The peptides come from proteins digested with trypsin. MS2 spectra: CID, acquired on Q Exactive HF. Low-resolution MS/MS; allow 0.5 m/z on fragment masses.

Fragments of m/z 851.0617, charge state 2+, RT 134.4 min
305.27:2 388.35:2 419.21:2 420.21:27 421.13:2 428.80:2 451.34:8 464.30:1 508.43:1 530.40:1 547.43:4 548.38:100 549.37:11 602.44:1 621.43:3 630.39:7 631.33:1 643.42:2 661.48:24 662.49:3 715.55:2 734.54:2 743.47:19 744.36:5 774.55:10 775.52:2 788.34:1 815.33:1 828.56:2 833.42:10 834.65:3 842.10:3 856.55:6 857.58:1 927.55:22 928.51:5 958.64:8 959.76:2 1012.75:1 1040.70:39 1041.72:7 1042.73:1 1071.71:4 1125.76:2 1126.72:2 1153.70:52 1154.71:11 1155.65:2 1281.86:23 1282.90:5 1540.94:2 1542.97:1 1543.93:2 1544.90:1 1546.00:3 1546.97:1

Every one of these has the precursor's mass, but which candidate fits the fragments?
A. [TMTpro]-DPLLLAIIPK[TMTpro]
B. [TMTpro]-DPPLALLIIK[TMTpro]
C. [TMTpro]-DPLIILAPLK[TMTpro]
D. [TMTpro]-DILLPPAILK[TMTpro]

Pick A, [TMTpro]-DPLLLAIIPK[TMTpro]. Per candidate, the matched b and y ions number 14 for A, 3 for B, 10 for C and 4 for D.

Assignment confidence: 99%
Peak identities: 420.21 b1; 421.13 b1 iso1; 451.34 y1; 548.38 y2; 549.37 y2 iso1; 630.39 b3; 631.33 b3 iso1; 643.42 y3-18; 661.48 y3; 662.49 y3 iso1; 743.47 b4; 744.36 b4 iso1; 774.55 y4; 775.52 y4 iso1; 842.10 prec-18^2+; 856.55 b5; 857.58 b5 iso1; 927.55 b6; 928.51 b6 iso1; 958.64 y6; 959.76 y6 iso1; 1040.70 b7; 1041.72 b7 iso1; 1071.71 y7; 1125.76 a8; 1153.70 b8; 1154.71 b8 iso1; 1281.86 y9; 1282.90 y9 iso1